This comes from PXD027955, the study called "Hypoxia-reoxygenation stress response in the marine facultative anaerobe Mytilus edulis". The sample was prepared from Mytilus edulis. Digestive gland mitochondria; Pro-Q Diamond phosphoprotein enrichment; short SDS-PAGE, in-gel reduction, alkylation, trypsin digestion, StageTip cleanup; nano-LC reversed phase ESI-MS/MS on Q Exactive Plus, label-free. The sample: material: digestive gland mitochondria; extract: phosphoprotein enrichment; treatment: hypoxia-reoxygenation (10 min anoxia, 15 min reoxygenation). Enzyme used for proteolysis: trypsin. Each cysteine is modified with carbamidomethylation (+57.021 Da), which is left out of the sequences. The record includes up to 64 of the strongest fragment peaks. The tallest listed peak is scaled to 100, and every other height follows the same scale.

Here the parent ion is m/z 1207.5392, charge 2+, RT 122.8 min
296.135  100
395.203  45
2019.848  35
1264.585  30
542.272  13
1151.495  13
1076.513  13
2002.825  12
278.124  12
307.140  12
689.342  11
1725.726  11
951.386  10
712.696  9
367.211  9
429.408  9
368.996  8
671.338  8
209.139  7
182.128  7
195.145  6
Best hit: SAHVFFTEACPDELFNELCK
Chance of being right: 90%
Also possible: -
Modified residues: only the fixed ones
Elemental formula: C107H156N26O34S2
Error: -3.3 ppm
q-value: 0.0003
Neutral mass: 2413.064 Da
Residues the ladder does not order: S1-H3, T7-C10, P11-L18, C19-K20
Peak annotations:
296.135  100 b3+
395.203  45 b4+
2019.848  35 y16+
1264.585  30 y10+
542.272  13 b5+
1151.495  13 ?
1076.513  13 ?
2002.825  12 y16-NH3+
278.124  12 b3-H2O+
307.140  12 y2+
689.342  11 b6+
1725.726  11 y14+
951.386  10 ?
712.696  9 ?
367.211  9 a4+
429.408  9 ?
368.996  8 ?
671.338  8 b6-H2O+
209.139  7 ?
182.128  7 ?
195.145  6 ?